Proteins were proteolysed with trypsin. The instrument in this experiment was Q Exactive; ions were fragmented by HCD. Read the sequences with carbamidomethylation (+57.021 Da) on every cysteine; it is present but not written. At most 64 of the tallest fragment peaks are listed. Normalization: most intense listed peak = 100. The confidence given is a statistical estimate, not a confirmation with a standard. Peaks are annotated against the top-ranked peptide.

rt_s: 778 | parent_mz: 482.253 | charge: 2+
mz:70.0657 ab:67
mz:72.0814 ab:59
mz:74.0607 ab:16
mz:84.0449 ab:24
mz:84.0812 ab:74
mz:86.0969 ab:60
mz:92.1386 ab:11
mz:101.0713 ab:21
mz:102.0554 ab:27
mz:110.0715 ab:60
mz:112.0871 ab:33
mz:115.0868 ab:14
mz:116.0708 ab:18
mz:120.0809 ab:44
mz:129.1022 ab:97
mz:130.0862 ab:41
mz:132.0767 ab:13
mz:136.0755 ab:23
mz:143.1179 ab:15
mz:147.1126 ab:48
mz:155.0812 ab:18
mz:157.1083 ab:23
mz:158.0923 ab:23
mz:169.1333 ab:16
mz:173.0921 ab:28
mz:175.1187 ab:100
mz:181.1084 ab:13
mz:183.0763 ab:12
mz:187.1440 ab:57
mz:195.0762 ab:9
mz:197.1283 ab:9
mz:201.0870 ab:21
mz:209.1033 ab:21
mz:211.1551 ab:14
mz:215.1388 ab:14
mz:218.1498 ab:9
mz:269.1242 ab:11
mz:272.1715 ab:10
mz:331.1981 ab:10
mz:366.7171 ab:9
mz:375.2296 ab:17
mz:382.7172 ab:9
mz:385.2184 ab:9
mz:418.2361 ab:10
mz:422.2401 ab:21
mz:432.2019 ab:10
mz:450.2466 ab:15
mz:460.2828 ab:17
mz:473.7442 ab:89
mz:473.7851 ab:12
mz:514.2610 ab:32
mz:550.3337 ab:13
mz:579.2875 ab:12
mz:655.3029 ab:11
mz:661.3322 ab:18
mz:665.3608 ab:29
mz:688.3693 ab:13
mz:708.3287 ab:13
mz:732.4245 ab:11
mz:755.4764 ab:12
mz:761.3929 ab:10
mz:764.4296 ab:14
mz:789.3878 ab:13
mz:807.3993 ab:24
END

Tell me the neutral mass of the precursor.
A neutral mass of 962.491 Da follows from (m/z − 1.00728) × 2.

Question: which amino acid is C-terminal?
Residue: arginine (R).

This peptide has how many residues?
Length: 7 residues.

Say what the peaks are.
m/z 72.0814: imm(V)
m/z 84.0449: imm(E-H2O)
m/z 101.0713: imm(Q)
m/z 102.0554: imm(E)
m/z 112.0871: imm(R-NH3)
m/z 120.0809: imm(F)
m/z 157.1083: y1-H2O
m/z 158.0923: y1-NH3
m/z 175.1187: y1
m/z 385.2184: b3
m/z 450.2466: y3
m/z 473.7442: prec-NH3^2+
m/z 514.2610: b4
m/z 579.2875: y4
m/z 661.3322: b5
m/z 708.3287: y5
m/z 761.3929: a6
m/z 789.3878: b6
m/z 807.3993: y6

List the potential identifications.
RVEEFQR, probability 99%